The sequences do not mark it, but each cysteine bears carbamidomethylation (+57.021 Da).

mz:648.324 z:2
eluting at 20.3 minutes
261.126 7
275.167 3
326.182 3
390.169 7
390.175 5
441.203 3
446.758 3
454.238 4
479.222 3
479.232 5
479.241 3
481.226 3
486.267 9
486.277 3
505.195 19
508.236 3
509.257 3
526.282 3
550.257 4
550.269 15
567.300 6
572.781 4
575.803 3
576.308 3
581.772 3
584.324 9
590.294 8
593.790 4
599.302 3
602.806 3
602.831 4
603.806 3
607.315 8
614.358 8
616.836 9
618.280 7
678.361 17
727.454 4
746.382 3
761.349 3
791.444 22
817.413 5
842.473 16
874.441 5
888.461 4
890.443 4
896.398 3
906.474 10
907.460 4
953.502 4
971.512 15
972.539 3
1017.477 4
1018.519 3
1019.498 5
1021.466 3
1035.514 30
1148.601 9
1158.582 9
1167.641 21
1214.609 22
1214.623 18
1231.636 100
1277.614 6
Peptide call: M(+15.99)LEDLKAGM(+15.99)QK
Confidence in the match: 0.99
Matched intensity: 41%; Backbone bonds with an ion: 9 of 10; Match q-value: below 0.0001; Observed mass: 1294.633 Da; Stretches of unproven order: Q10-K11
Fragment matches:
261.126 7 b(2)
275.167 3 y(2)
326.182 3 unknown
390.169 7 b(3)
390.175 5 unknown
441.203 3 unknown
446.758 3 unknown
454.238 4 unknown
479.222 3 unknown
479.232 5 y(4)
479.241 3 unknown
481.226 3 unknown
486.267 9 y(5)-CH4SO
486.277 3 unknown
505.195 19 b(4)
508.236 3 unknown
509.257 3 y(9)-H2O++
526.282 3 unknown
550.257 4 unknown
550.269 15 y(5)
567.300 6 unknown
572.781 4 unknown
575.803 3 unknown
576.308 3 unknown
581.772 3 unknown
584.324 9 unknown
590.294 8 unknown
593.790 4 unknown
599.302 3 unknown
602.806 3 unknown
602.831 4 unknown
603.806 3 unknown
607.315 8 unknown
614.358 8 y(6)-CH4SO
616.836 9 unknown
618.280 7 b(5)
678.361 17 y(6)
727.454 4 unknown
746.382 3 b(6)
761.349 3 unknown
791.444 22 y(7)
817.413 5 b(7)
842.473 16 y(8)-CH4SO
874.441 5 b(8)
888.461 4 y(8)-H2O
890.443 4 unknown
896.398 3 unknown
906.474 10 y(8)
907.460 4 unknown
953.502 4 unknown
971.512 15 y(9)-CH4SO
972.539 3 unknown
1017.477 4 unknown
1018.519 3 unknown
1019.498 5 unknown
1021.466 3 b(9)
1035.514 30 y(9)
1148.601 9 y(10)
1158.582 9 unknown
1167.641 21 unknown
1214.609 22 unknown
1214.623 18 unknown
1231.636 100 unknown
1277.614 6 unknown

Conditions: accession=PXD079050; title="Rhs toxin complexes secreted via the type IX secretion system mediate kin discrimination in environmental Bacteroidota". Material from Chryseobacterium nematophagum was analysed. Sample details: material: culture supernatant (secreted proteins); time: overnight culture; extract: TCA precipitation. The peptides come from proteins digested with trypsin. The data come from timsTOF HT.